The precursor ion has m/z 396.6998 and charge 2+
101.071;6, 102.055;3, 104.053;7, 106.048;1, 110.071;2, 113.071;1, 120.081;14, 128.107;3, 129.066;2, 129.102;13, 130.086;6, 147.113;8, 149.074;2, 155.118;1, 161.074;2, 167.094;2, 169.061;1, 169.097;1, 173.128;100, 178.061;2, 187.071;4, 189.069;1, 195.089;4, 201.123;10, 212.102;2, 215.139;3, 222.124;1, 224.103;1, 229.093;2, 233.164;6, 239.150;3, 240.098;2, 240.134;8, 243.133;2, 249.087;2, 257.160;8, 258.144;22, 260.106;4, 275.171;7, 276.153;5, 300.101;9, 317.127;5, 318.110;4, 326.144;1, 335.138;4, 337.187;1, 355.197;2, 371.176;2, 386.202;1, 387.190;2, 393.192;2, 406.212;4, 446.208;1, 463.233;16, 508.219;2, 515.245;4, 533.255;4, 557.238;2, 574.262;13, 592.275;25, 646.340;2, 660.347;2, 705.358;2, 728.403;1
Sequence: SLEGMQK
Est. probability: 0.99
Chemical formula: C32H57N9O12S | Theoretical neutral mass: 791.3847 Da | Precursor mass error: +0.4 ppm | Matched intensity: 75% | Backbone bonds with an ion: 6 of 6
Peak assignments:
imm. Q: 101.071
imm. E: 102.055
imm. M: 104.053
y1-H2O: 129.102
y1-NH3: 130.086
y1: 147.113
int GM-CO: 161.074
int EG-H2O: 169.061
a2: 173.128
int EG: 187.071
int GM: 189.069
b2: 201.123
int LE-CO: 215.139
int LE: 243.133
y2-H2O: 257.160
y2-NH3: 258.144
int MQ: 260.106
y2: 275.171
int EGM-H2O: 300.101
int GMQ: 317.127
int EGM: 318.110
b4: 387.190
y3: 406.212
y4-NH3: 446.208
y4: 463.233
y5-H2O: 574.262
y5: 592.275
y6: 705.358

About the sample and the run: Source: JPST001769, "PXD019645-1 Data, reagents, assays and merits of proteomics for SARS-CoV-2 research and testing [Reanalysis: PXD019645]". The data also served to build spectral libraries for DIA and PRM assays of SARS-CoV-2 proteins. The sample was digested using trypsin. Data acquired on Orbitrap Fusion Lumos.